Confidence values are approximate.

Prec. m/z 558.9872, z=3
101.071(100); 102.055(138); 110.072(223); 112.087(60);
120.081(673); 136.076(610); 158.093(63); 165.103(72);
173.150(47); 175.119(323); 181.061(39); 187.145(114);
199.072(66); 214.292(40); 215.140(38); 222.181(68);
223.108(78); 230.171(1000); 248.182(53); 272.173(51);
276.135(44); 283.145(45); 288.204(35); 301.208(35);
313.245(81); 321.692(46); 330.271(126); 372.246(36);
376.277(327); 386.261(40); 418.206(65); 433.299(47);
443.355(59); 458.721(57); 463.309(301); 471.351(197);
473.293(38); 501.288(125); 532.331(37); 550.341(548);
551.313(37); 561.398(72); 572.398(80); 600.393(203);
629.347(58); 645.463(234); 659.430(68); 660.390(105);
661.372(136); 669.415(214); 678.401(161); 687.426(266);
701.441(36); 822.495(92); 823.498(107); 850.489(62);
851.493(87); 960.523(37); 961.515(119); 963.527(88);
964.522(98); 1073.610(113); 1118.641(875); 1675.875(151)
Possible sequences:
* K(tmt)LESYFQSSK(tmt) (95%)
Modifications: a TMT 6/10/11-plex tag on K1 and a TMT 6/10/11-plex tag on K10
Elemental formula: C71[13C]8H125N15[15N]2O22
Calculated mass: 1673.9394 Da
Error: +0.2 ppm
Matched intensity: 58%
Bond coverage: 8 of 9
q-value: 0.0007
Neutral mass: 1673.940 Da
Order not shown by the fragments: K1-L2
Assigned peaks: 376.277 y1 +K(tmt) | 463.309 y2 +S | 550.341 y3 +S | 678.401 y4 +Q | 471.351 b2 +K(tmt)L | 600.393 b3 +E | 687.426 b4 +S | 850.489 b5 +Y | 532.331 y3-H2O | 660.390 y4-H2O | 661.372 y4-NH3 | 669.415 b4-H2O | 330.271 a1 | 443.355 a2 | 572.398 a3 | 659.430 a4 | 822.495 a5 | 276.135 int. FQ | 101.071 Q immonium | 102.055 E immonium | 120.081 F immonium | 136.076 Y immonium | 230.171 tag ion

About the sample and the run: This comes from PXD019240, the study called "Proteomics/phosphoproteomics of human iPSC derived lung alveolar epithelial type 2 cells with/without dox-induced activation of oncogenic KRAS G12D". The biological source of the sample is Homo sapiens. Conditions of this sample: strain: iPSC line with NKX2-1 GFP and SFTPC tdTomato reporters; material: iPSC-derived alveolar epithelial type 2 cells; genotype: doxycycline-inducible KRAS G12D in AAVS1; extract: whole proteome; tmt mix: doxycycline vs vehicle. enzyme=trypsin. Which instrument? Q Exactive HF-X. Where isotope peaks gave a fragment's charge, it was converted to its singly charged m/z.